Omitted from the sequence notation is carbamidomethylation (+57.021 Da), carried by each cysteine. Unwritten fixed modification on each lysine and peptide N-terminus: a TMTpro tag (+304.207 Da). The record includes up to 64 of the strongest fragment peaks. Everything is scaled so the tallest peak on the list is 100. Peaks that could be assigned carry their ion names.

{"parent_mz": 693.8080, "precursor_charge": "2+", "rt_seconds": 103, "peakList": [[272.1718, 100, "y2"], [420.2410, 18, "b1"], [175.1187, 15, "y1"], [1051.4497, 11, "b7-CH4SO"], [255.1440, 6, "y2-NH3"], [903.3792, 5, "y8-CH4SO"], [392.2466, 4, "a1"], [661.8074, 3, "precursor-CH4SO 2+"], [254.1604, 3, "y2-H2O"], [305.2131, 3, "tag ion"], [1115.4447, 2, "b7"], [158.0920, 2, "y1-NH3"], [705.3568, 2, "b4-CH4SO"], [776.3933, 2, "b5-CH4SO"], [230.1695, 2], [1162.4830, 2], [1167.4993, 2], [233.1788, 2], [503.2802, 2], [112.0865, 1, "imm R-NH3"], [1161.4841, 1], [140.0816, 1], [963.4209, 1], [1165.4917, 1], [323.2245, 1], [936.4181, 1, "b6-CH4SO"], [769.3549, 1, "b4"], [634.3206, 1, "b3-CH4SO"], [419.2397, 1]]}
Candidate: N(deam)MM(ox)AACDPR (50%) / N(deam)M(ox)MAACDPR (45%)
The doubt is over which residue is modified.
Measured neutral mass: 1385.601 Da

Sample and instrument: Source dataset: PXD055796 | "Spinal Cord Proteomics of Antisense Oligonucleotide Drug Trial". The origin of the sample is Homo sapiens. For digestion, trypsin was used. MS/MS on Orbitrap Astral, fragmentation by HCD.